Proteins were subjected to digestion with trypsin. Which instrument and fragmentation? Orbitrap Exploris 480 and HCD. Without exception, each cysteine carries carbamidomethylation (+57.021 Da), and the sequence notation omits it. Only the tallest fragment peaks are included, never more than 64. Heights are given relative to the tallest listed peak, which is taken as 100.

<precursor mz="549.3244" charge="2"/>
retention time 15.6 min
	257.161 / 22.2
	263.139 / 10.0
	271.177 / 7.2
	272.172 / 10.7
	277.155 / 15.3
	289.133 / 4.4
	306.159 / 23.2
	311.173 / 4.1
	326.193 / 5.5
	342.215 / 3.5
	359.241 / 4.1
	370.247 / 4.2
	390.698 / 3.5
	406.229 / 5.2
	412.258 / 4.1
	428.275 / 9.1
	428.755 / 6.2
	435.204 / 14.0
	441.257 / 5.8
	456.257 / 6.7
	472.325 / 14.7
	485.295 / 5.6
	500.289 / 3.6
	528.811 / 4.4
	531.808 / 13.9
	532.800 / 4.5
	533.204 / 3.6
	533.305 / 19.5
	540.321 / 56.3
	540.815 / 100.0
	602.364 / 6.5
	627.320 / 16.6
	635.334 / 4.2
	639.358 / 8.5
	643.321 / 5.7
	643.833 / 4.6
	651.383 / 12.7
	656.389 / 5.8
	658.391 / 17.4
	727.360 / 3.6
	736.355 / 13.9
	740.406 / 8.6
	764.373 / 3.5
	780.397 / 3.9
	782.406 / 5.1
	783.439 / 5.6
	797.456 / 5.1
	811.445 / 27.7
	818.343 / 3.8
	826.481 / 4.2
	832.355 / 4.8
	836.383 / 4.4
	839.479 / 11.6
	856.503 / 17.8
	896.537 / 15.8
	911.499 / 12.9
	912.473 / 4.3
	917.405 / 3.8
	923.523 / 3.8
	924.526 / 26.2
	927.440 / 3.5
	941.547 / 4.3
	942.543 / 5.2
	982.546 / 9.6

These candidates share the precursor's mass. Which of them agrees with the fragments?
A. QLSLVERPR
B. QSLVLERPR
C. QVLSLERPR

Answer A: QLSLVERPR. Series b and y, matched ions: 8 for A, 5 for B and 5 for C.

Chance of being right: 0.99
Peak annotations:
mz,ion
540.815,p-NH3++
540.321,p-H2O++
856.503,y(7)
839.479,y(7)-NH3
272.172,y(2)
428.275,y(3)
639.358,y(5)-NH3
428.755,y(7)++
656.389,y(5)
485.295,y(8)++
826.481,b(7)
311.173,b(3)-H2O
923.523,b(8)